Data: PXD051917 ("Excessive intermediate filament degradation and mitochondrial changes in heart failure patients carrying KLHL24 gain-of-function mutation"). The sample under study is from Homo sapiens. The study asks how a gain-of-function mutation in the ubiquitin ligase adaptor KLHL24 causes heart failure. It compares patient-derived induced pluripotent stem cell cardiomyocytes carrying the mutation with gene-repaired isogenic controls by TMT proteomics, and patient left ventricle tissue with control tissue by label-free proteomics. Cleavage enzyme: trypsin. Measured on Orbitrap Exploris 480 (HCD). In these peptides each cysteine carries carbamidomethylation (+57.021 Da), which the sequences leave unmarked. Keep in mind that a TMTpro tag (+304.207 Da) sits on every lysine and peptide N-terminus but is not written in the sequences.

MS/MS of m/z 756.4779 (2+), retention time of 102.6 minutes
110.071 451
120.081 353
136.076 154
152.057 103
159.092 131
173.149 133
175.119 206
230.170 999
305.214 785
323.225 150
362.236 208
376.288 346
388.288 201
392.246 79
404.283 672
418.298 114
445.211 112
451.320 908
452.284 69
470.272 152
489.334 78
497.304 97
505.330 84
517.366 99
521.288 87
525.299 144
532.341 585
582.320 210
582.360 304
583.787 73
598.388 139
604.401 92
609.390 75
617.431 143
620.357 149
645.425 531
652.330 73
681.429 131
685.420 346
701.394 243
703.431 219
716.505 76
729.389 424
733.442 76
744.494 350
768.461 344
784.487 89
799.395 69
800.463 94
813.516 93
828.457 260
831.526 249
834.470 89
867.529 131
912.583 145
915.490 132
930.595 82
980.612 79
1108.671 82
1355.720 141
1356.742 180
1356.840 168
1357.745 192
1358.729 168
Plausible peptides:
#1 VQLVSVMK | very strong, 99%
Modified residues: only the fixed ones | Formula: C56[13C]14H124N12[15N]4O17S | Monoisotopic mass: 1510.9402 Da | Error: +0.7 ppm | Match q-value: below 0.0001 | From protein: Neurochondrin (NCDN, Q9UBB6) | Position in protein: 362-369 | Taxon: Homo sapiens | Neutral mass: 1510.941 Da | Stretches of unproven order: none
Annotation:
451.320,y1+
582.360,y2+
681.429,y3+
768.461,y4+
867.529,y5+
980.612,y6+
1108.671,y7+
404.283,b1+
532.341,b2+
645.425,b3+
744.494,b4+
831.526,b5+
930.595,b6+
813.516,b5-H2O+
912.583,b6-H2O+
376.288,a1+
617.431,a3+
305.214,intact tag
Probable co-eluting peptide: GYGFVSFK [z=2] - b2+ 525.299, b3+ 582.320, y2+ 598.388, y3+ 685.420, b4+ 729.389, y4+ 784.487, b5+ 828.457, b6+ 915.490